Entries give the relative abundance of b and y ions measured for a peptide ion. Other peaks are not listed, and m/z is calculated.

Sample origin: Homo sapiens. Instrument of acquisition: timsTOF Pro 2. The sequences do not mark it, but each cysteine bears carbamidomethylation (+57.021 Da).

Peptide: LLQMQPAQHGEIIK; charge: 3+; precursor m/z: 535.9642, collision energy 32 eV
227.175 41 b2
260.197 42 y2
355.234 47 b3
373.281 28 y3
448.253 47 y8 2+
486.274 30 b4
496.780 100 y9 2+
552.785 37 b10 2+
559.345 30 y5
560.809 36 y10 2+
614.333 14 b5
617.306 51 b11 2+
690.359 42 y12 2+
696.404 52 y6
746.901 23 y13 2+
782.423 25 b7
824.462 20 y7
895.500 20 y8
910.482 24 b8
992.552 29 y9
1104.562 26 b10
1120.611 28 y10
1251.651 24 y11

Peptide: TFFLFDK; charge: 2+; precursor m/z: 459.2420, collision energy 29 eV
249.123 32 b2
262.140 31 y2
396.192 27 b3
409.208 100 y3
522.292 49 y4
656.344 17 b5
669.361 51 y5
816.429 26 y6

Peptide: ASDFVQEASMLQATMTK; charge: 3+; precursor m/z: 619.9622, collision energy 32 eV
480.249 85 y4
520.240 65 b5
551.286 41 y5
648.299 100 b6
679.344 85 y6
719.357 68 y13 2+
792.428 91 y7
935.411 46 b9
1010.501 62 y9

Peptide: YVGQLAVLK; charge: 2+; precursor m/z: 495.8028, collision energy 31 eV
260.197 43 y2
263.139 38 b2
320.160 30 b3
359.265 31 y3
430.302 15 y4
448.219 25 b4
543.386 35 y5
632.340 41 b6
671.445 24 y6
728.466 100 y7
731.409 24 b7
827.535 21 y8

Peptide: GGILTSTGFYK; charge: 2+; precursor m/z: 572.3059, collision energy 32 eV
228.134 36 b3
310.176 34 y2
442.266 22 b5
457.245 32 y3
514.266 30 y4
615.314 30 y5
702.346 30 y6
803.393 100 y7
916.477 68 y8